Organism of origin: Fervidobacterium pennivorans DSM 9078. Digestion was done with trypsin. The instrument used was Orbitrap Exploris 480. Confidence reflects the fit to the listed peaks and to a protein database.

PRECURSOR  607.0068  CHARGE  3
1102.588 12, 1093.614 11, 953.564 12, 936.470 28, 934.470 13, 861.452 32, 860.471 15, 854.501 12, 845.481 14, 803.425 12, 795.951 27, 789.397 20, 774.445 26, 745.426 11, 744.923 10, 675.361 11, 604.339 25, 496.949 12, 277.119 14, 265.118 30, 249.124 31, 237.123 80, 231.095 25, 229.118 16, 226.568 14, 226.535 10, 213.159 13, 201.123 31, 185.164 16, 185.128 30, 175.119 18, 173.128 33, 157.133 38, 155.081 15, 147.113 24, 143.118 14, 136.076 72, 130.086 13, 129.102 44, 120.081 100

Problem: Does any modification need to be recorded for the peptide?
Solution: The answer is no.

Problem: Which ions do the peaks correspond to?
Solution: 175.119 -> y1 +R | 604.339 -> y5 | 774.445 -> y7 +GL | 845.481 -> y8 +A | 745.426 -> y13^2+ | 795.951 -> y14^2+ +T | 860.471 -> y15^2+ +E | 229.118 -> b2 +VE | 861.452 -> b7 | 1102.588 -> b10 +IAG | 201.123 -> a2 | 120.081 -> imm F

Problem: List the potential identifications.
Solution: VETIRFDIAGLTNITR (0.99)

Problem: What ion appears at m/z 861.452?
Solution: For m/z 861.452, the assignment is b7: the first 7 residues (VETIRFD), charge 1+.

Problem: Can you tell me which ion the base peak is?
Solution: The ion at m/z 120.081 is imm F, corresponding to the immonium ion of phenylalanine.

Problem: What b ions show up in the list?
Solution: b2, b7 and b10.

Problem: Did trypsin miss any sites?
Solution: 1 left uncut: after R5.